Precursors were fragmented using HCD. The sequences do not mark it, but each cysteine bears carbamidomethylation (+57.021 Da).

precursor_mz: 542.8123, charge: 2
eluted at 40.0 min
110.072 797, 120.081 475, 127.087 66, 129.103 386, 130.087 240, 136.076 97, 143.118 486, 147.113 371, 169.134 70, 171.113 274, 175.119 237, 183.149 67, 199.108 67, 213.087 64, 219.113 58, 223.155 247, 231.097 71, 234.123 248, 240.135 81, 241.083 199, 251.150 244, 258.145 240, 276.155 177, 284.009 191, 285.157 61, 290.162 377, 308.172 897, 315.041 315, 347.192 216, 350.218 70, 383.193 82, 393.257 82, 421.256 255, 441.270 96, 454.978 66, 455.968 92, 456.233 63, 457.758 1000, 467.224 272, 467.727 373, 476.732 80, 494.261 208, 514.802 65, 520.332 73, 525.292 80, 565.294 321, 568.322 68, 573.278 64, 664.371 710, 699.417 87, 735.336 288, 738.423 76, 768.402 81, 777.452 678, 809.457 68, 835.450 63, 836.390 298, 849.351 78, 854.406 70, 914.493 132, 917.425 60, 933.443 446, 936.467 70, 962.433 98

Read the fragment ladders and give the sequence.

Precursor (2+) at m/z 542.8123: neutral mass 1083.610 Da.

y series, read from the C-terminus, starting from water plus a proton (19.018):
y1 147.113: +128.095 = K
y2 276.155: +129.042 = E
y3 347.192: +71.037 = A
y4 494.261: +147.069 = F
y5 565.294: +71.033 = A
y6 664.371: +99.077 = V
y7 777.452: +113.081 = L/I
The last y ion falls 307.17 short of MH+, which corresponds to an unread stretch

For the b series, read from the N-terminus and start from a proton (1.007):
b2 171.113: +170.106 = possibly A + V, or G + L/I (order not shown)
b3 308.172: +137.059 = H
b4 421.256: +113.084 = L/I
b5 520.332: +99.076 = V
b7 738.423: +218.091 = possibly A + F, or A + M(+15.99), or M + S (order not shown)
b8 809.457: +71.034 = A
From the final b ion to the whole peptide (MH+ minus water): 257.15 = possibly E + K, or R + T (order not shown)

Result: <gap 170.106>HLVAFAEK, incomplete where a mass is shown. I and L are not distinguished.

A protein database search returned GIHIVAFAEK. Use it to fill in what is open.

170.106: GI, 170.106 by calculation
Calculated mass 1083.608 Da; observed 1083.610 Da.

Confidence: confident
Peak identities: 110.072 = immonium H, 120.081 = immonium F, 129.103 = y1-H2O, 130.087 = y1-NH3, 143.118 = a2, 147.113 = y1, 171.113 = b2, 219.113 = int AF, 223.155 = int IH-CO, 251.150 = int IH, 258.145 = y2-H2O, 276.155 = y2, 290.162 = b3-H2O, 308.172 = b3, 347.192 = y3, 350.218 = int HIV, 421.256 = b4, 457.758 = y8^2+, 494.261 = y4, 520.332 = b5, 565.294 = y5, 664.371 = y6, 738.423 = b7, 777.452 = y7, 809.457 = b8